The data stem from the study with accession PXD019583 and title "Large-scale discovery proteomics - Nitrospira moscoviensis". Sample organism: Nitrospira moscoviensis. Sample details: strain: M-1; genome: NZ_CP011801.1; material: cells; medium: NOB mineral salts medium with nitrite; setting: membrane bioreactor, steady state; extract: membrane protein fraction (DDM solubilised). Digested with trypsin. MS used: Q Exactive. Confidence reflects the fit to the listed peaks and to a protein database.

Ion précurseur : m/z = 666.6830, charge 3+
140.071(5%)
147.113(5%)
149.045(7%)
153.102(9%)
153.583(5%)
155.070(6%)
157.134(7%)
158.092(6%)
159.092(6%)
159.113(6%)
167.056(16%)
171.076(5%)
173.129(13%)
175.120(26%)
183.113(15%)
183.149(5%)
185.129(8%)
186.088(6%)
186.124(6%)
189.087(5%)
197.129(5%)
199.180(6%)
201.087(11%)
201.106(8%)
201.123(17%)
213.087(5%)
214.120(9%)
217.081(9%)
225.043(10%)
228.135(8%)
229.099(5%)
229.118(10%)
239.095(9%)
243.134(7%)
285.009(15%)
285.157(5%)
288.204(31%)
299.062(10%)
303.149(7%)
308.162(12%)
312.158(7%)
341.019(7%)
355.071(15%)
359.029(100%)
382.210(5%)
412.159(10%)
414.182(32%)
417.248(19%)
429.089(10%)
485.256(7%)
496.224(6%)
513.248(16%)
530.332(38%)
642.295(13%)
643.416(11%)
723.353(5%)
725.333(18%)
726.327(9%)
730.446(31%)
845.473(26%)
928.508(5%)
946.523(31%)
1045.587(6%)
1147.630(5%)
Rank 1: (-17.03)-QVPMGQVETVTDSLIELR (prob. 99%)
Modified residues: cyclisation to pyroglutamate on the N-terminus
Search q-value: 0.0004
From protein: Putative Quinol-cytochrome c reductase, FeS subunit, modulated with PRC-barrel (Modular protein) (NITMOv2_0734, A0A0K2G8A8)
Species: Nitrospira moscoviensis
Observed mass: 1997.027 Da
Fragment ions: 175.120 [y1 +R], 288.204 [y2 +L], 417.248 [y3 +E], 530.332 [y4 +I], 643.416 [y5 +L], 730.446 [y6 +S], 845.473 [y7 +D], 946.523 [y8 +T], 1045.587 [y9 +V], 308.162 [b3 +(-17.03)-QVP], 496.224 [b5 +MG], 723.353 [b7 +QV], 158.092 [y1-17], 928.508 [y8-18], 183.113 [a2], 285.157 [int(GQV)], 414.182 [int(PMGQ)], 513.248 [int(PMGQV)], 642.295 [int(PMGQVE)]